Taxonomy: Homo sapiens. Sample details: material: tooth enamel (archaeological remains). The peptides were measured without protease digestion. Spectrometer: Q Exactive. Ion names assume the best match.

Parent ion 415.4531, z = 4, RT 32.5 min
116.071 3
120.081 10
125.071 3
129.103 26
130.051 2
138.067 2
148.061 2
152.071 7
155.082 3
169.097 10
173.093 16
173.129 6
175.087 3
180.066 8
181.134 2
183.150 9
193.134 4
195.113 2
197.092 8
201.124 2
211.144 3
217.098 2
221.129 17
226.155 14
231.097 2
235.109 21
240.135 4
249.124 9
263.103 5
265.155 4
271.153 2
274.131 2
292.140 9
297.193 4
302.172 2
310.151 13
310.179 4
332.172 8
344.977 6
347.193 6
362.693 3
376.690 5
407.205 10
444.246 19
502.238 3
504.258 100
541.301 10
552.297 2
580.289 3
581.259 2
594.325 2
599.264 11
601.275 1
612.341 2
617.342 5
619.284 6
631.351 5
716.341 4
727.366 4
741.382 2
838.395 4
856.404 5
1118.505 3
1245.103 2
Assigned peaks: 148.06 is y1 +E, 347.19 is y3 +KA, 444.25 is y4 +P, 541.30 is y5 +P, 271.15 is y5^2, 263.10 is b2 +DF, 502.24 is b8^2, 1118.51 is b9 +D, 130.05 is y1-18, 235.11 is a2, 297.19 is internal PKA, 599.26 is internal PKEED, 120.08 is Imm-F
ID: DFEKPKEEDPPKAE (very likely)
Modified residues: none | Theoretical neutral mass: 1657.7835 Da | Precursor error: -0.1 ppm | Intensity explained: 20% | Bonds covered: 6 of 13 | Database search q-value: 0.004 | Precursor neutral mass: 1657.783 Da | Residues the ladder does not order: D1-F2, E3-E8, K12-A13